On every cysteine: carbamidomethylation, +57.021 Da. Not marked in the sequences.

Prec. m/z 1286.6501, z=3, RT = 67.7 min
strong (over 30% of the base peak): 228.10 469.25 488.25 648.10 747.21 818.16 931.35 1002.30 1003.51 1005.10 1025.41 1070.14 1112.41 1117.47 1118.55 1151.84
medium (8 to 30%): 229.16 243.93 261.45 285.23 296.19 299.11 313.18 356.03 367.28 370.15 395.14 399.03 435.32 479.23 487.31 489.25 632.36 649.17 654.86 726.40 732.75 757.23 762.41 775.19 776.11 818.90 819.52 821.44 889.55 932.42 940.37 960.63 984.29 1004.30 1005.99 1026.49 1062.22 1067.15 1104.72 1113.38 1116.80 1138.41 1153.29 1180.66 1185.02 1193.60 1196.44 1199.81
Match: GLGLGVYDIHSPRVPSTEEMYNIIVDALAVCPTDR (confidence 0.90)
Formula: C169H269N45O54S2
Calculated mass: 3856.9128 Da
Share of listed intensity explained: 60%
Source protein: 5-methyltetrahydropteroyltriglutamate--homocysteine methyltransferase (metE, P80877)
Protein positions: 689-723
Neutral mass: 3856.928 Da
Order taken from the database: G1-G3, L4-D8, I9-H10, P12-V14, P15-E18, E19-M20, N22-V25, P32-R35
Ions assigned: 818.16 is y7 | 648.10 is y5 | 1117.47 is y10 | 931.35 is y8 | 488.25 is y4 | 1002.30 is y9 | 747.21 is y6 | 1070.14 is b20 2+ | 1025.41 is b10 | 1118.55 is y10 13C | 228.10 is b3 | 1151.84 is b21 2+ | 1112.41 is b11 | 1026.49 is b10 13C | 649.17 is y5 13C | 479.23 is b6-H2O | 775.19 is b8 | 932.42 is y8 13C | 1113.38 is b11 13C | 940.37 is b18 2+ | 489.25 is y4 13C | 732.75 is b14 2+ | 984.29 is y9-H2O | 370.15 is a5 | 757.23 is b8-H2O

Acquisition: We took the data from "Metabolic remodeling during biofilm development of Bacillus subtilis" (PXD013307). Sample organism: Bacillus subtilis subsp. subtilis NCIB 3610 = ATCC 6051 = DSM 10. Cleavage enzyme: trypsin. Method used for fragmentation: HCD. Fragments were measured at unit resolution, so match them within 0.5 m/z.